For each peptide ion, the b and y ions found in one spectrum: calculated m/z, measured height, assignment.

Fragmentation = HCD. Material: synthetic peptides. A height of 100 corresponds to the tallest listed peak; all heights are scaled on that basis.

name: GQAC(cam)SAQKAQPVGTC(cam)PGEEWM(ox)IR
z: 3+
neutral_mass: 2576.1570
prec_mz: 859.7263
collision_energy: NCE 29
peak_mz: [1547.70, 1544.69, 1450.65, 1384.66, 1351.58, 1294.56, 1226.59, 1196.55, 1193.51, 1161.03, 1081.01, 1037.50, 1033.48, 1030.47, 1001.98, 937.95, 936.42, 902.41, 879.40, 831.38, 774.35, 772.85, 750.36, 703.28, 692.84, 621.32, 613.80, 597.26, 575.22, 564.27, 517.24, 515.74, 435.24, 417.16, 288.20, 257.12, 186.09, 175.12]
intensity: [14, 5, 4, 5, 33, 8, 11, 9, 15, 7, 7, 5, 100, 59, 3, 5, 11, 16, 4, 7, 60, 5, 12, 8, 5, 12, 5, 16, 5, 8, 36, 8, 4, 5, 3, 17, 34, 7]
ion: ["y13", "b15", "y12", "b14", "y11", "y10", "b12", "y21 2+", "y9", "y20 2+", "y19 2+", "y18 2+", "y8", "b10", "y17 2+", "y16 2+", "y7", "b9", "y6", "b8", "y13 2+", "b15 2+", "y5", "b7", "b14 2+", "y4", "b12 2+", "y9 2+", "b6", "b11 2+", "y8 2+", "b10 2+", "y3", "b4", "y2", "b3", "b2", "y1"]

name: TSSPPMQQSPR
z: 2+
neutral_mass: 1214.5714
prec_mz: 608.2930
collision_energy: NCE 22
peak_mz: [1027.50, 940.47, 843.41, 615.32, 557.77, 514.25, 487.26, 470.74, 422.21, 359.20, 272.17, 189.09]
intensity: [4, 13, 9, 2, 2, 44, 2, 100, 2, 4, 3, 2]
ion: ["y9", "y8", "y7", "y5", "y10 2+", "y9 2+", "y4", "y8 2+", "y7 2+", "y3", "y2", "b2"]

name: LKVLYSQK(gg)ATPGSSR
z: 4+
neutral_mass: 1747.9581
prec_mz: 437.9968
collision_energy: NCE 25
peak_mz: [917.48, 832.49, 704.43, 675.34, 648.32, 623.86, 617.40, 604.30, 573.34, 566.79, 545.97, 537.82, 525.62, 523.27, 503.26, 459.24, 454.34, 416.75, 416.24, 406.20, 382.56, 352.72, 349.18, 341.25, 309.20, 302.66, 262.15, 252.13, 242.19, 175.12, 136.07]
intensity: [1, 4, 3, 7, 3, 9, 13, 9, 8, 5, 1, 3, 1, 4, 100, 12, 11, 2, 5, 54, 2, 2, 16, 9, 2, 2, 3, 86, 10, 3, 15]
ion: ["y8", "b7", "b6", "y7", "y11 2+", "b10 2+", "b5", "y6", "b9 2+", "y10 2+", "y14 3+", "b8 2+", "b14 3+", "y9 2+", "y5", "y8 2+", "b4", "b7 2+", "b10 3+", "y4", "b9 3+", "b6 2+", "y3", "b3", "b5 2+", "y6 2+", "y2", "y5 2+", "b2", "y1", "imm(Y)"]

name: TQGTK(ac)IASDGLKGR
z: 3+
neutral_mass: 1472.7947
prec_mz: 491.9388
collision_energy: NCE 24
peak_mz: [916.52, 803.44, 732.40, 686.88, 671.37, 645.37, 622.85, 594.34, 558.29, 543.82, 530.34, 458.76, 402.22, 366.70, 360.24, 287.14, 265.67, 232.14, 230.11]
intensity: [3, 7, 4, 3, 1, 1, 100, 5, 1, 7, 2, 4, 5, 2, 1, 2, 4, 2, 23]
ion: ["y9", "y8", "y7", "y13 2+", "b6", "y6", "y12 2+", "y11 2+", "b5", "y10 2+", "y5", "y9 2+", "y8 2+", "y7 2+", "y3", "b3", "y5 2+", "y2", "b2"]

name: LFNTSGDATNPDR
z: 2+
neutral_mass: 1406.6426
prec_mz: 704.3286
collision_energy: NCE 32
peak_mz: [1294.57, 1147.50, 1033.45, 932.41, 845.37, 788.35, 673.33, 602.29, 563.28, 501.24, 476.25, 387.20, 375.20, 290.15, 261.16, 175.12]
intensity: [8, 83, 59, 100, 77, 20, 57, 28, 1, 19, 6, 39, 16, 3, 47, 31]
ion: ["y12", "y11", "y10", "y9", "y8", "y7", "y6", "y5", "b5", "y4", "b4", "y3", "b3", "y2", "b2", "y1"]

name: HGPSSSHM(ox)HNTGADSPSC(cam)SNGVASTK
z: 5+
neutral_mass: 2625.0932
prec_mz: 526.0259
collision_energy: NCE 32
peak_mz: [1010.46, 974.39, 923.43, 852.34, 837.33, 811.34, 763.39, 760.30, 720.97, 716.79, 707.94, 676.36, 623.75, 595.24, 568.57, 562.32, 553.24, 544.72, 539.56, 507.20, 505.30, 487.70, 478.19, 462.22, 439.85, 416.17, 406.23, 397.16, 363.48, 345.65, 335.19, 281.66, 248.16, 195.09, 147.11]
intensity: [4, 3, 10, 5, 4, 2, 34, 45, 5, 62, 3, 29, 16, 8, 6, 53, 3, 13, 9, 100, 12, 7, 61, 2, 8, 17, 57, 9, 6, 3, 23, 6, 15, 16, 11]
ion: ["y10", "b9", "y9", "b17 2+", "b8", "y24 3+", "y8", "b15 2+", "y21 3+", "b14 2+", "b21 3+", "y7", "b12 2+", "b11 2+", "b17 3+", "y6", "b6", "b10 2+", "b16 3+", "b15 3+", "y5", "b9 2+", "b14 3+", "y9 2+", "b13 3+", "b12 3+", "y4", "b11 3+", "b10 3+", "b7 2+", "y3", "y6 2+", "y2", "b2", "y1"]

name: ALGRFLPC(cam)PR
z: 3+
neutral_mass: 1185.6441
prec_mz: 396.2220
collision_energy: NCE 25
peak_mz: [789.41, 658.40, 558.31, 545.32, 529.26, 501.77, 432.20, 398.25, 378.23, 272.17, 265.13, 185.13, 175.12]
intensity: [1, 9, 26, 9, 48, 100, 6, 2, 6, 9, 15, 5, 2]
ion: ["y6", "b6", "y9 2+", "b5", "y4", "y8 2+", "y3", "b4", "b7 2+", "y2", "y4 2+", "b2", "y1"]

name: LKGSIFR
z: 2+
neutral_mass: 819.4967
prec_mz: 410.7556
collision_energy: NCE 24
peak_mz: [707.42, 579.32, 522.30, 435.27, 354.21, 322.19, 242.19, 175.12]
intensity: [7, 100, 4, 2, 32, 1, 10, 2]
ion: ["y6", "y5", "y4", "y3", "y6 2+", "y2", "b2", "y1"]

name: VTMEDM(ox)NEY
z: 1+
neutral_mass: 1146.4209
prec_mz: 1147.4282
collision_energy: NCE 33
peak_mz: [1048.36, 966.35, 837.31, 723.27, 687.23, 576.23, 572.20, 461.21, 332.16, 201.12, 182.08]
intensity: [9, 23, 23, 41, 11, 100, 29, 51, 16, 78, 12]
ion: ["y8", "b8", "b7", "b6", "y5", "b5", "y4", "b4", "b3", "b2", "y1"]

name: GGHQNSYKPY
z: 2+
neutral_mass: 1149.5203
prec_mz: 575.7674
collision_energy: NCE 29
peak_mz: [899.43, 872.40, 771.37, 744.31, 657.32, 581.24, 547.26, 518.75, 494.21, 485.23, 407.23, 380.17, 279.13, 252.11]
intensity: [5, 23, 4, 18, 2, 8, 1, 12, 7, 11, 6, 12, 100, 12]
ion: ["y7", "b8", "y6", "b7", "y5", "b6", "y9 2+", "y8 2+", "b5", "b9 2+", "y3", "b4", "y2", "b3"]

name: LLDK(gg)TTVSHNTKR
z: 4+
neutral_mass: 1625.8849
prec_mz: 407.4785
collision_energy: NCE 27
peak_mz: [1043.56, 942.51, 841.46, 786.44, 742.40, 700.87, 685.39, 655.36, 643.35, 584.34, 555.30, 522.28, 518.30, 505.27, 471.76, 467.58, 442.23, 429.24, 421.24, 404.26, 393.72, 371.70, 343.20, 342.20, 328.19, 314.84, 303.21, 292.67, 281.16, 259.66, 248.14, 227.18, 175.12]
intensity: [2, 2, 6, 2, 28, 20, 2, 15, 12, 2, 2, 100, 34, 70, 78, 51, 1, 15, 69, 7, 3, 81, 3, 7, 29, 3, 3, 4, 3, 2, 1, 23, 12]
ion: ["y9", "y8", "y7", "b6", "y6", "y11 2+", "b5", "y5", "y10 2+", "b4", "b9 2+", "y9 2+", "y4", "y12 3+", "y8 2+", "y11 3+", "b11 3+", "y10 3+", "y7 2+", "y3", "b6 2+", "y6 2+", "b5 2+", "b3", "y5 2+", "y8 3+", "y2", "b4 2+", "y7 3+", "y4 2+", "y6 3+", "b2", "y1"]

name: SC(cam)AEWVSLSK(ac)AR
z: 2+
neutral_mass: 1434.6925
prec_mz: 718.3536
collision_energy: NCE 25
peak_mz: [1188.64, 1117.60, 1020.45, 988.56, 933.41, 820.33, 802.48, 733.30, 703.41, 674.84, 634.23, 616.38, 503.29, 448.15, 416.26, 319.11, 248.07, 246.16, 175.12]
intensity: [30, 24, 2, 57, 4, 4, 70, 25, 100, 2, 24, 16, 28, 30, 11, 19, 23, 6, 4]
ion: ["y10", "y9", "b9", "y8", "b8", "b7", "y7", "b6", "y6", "y11 2+", "b5", "y5", "y4", "b4", "y3", "b3", "b2", "y2", "y1"]

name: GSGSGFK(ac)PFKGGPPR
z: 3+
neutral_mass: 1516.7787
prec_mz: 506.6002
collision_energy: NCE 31
peak_mz: [1025.59, 855.48, 758.43, 687.37, 658.86, 615.34, 611.36, 586.83, 513.30, 483.27, 428.25, 426.25, 379.72, 369.22, 306.18, 289.11, 202.08, 175.12, 145.06]
intensity: [6, 100, 9, 82, 47, 82, 15, 24, 52, 44, 41, 6, 3, 5, 7, 3, 2, 3, 27]
ion: ["y9", "y8", "y7", "y13 2+", "y12 2+", "y11 2+", "y6", "y10 2+", "y9 2+", "y5", "y8 2+", "y4", "y7 2+", "y3", "y6 2+", "b4", "b3", "y1", "b2"]